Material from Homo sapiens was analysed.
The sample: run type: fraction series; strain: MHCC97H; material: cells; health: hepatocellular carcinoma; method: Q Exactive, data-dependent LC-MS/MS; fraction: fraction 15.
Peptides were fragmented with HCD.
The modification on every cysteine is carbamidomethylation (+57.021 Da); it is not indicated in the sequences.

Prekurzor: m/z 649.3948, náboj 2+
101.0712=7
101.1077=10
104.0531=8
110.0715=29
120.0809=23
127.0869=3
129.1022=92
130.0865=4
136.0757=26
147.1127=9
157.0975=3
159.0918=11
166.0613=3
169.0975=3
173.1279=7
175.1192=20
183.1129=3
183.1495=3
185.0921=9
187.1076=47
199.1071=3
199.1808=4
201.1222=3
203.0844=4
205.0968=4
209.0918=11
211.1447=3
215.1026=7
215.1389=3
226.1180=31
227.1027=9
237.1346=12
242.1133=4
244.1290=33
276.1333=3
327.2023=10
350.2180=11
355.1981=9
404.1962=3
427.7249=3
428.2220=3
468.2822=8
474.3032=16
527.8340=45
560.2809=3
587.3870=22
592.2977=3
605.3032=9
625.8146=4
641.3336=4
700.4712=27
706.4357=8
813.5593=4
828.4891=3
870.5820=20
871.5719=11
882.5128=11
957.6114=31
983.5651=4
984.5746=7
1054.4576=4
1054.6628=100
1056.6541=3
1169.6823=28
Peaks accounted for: 175.1192 is y1 +R, 474.3032 is y4 +SVI, 587.3870 is y5 +I, 700.4712 is y6 +L, 813.5593 is y7 +L, 870.5820 is y8 +G, 957.6114 is y9 +S, 1054.6628 is y10 +P, 527.8340 is y10^2+, 1169.6823 is y11 +D, 244.1290 is b2 +KD, 226.1180 is b2-H2O, 227.1027 is b2-NH3, 101.1077 is a1, 157.0975 is int PS-CO, 169.0975 is int SV-H2O, 173.1279 is int IS-CO, 183.1129 is int IS-H2O, 185.0921 is int PS, 187.1076 is int SV, 201.1222 is int IS, 242.1133 is int PSG, 355.1981 is int PSGL, 468.2822 is int PSGLL
Ranking:
#1 KDPSGLLISVIR, probability 99%
Formula: C58H104N16O17; Monoisotopic mass: 1296.7765 Da; Precursor error: -1.1 ppm; Matched intensity: 57%; Species: Homo sapiens; Neutral mass: 1296.775 Da; Residues whose order the peaks leave open: S9-I11